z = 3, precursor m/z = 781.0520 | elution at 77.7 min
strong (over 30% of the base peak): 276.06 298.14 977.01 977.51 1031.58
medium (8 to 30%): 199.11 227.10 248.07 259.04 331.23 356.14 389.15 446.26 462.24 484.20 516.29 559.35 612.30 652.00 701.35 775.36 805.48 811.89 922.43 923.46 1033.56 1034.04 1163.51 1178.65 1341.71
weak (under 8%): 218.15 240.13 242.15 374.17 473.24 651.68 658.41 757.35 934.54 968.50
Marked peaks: [(199.11, "int(PE-28)"), (218.15, "y2"), (227.10, "int(PE)"), (248.07, "a2"), (276.06, "b2"), (331.23, "y3"), (356.14, "int(PEE)"), (374.17, "int(FPE)"), (389.15, "b3"), (446.26, "y4"), (473.24, "int(PEFV)"), (484.20, "int(PEEQ)"), (516.29, "y9^2"), (559.35, "y5"), (612.30, "int(PEEQK)"), (651.68, "y16^3"), (652.00, "y16^3+i"), (658.41, "y6"), (701.35, "int(PEFVLD)"), (775.36, "int(PEEQKY)"), (805.48, "y7"), (968.50, "y16-17^2"), (977.01, "y16^2"), (977.51, "y16^2+i"), (1031.58, "y9"), (1163.51, "b9"), (1178.65, "y10"), (1341.71, "y11")]
Peptide: DC[+57.0215]LPEEQKYFPEFVLDLAK, probability 99%
Monoisotopic mass: 2340.1348 Da; Precursor error: -0.3 ppm; Bonds covered: 11 of 18; Measured neutral mass: 2340.134 Da; Residues whose order the peaks leave open: D1-C2, P4-K8, P11-E12, A18-K19

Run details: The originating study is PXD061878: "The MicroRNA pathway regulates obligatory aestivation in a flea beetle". The sample originates from Psylliodes chrysocephalus. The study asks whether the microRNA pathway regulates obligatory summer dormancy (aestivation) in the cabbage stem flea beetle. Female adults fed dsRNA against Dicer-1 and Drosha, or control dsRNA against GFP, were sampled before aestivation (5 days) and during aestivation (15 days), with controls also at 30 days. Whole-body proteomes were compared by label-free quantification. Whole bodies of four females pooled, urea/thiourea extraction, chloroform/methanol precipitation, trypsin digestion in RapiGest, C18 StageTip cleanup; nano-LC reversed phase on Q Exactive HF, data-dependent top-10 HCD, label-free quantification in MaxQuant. The sample: material: whole body, adult females (pool of 4). Digestion protease: trypsin. Fragmentation method: HCD.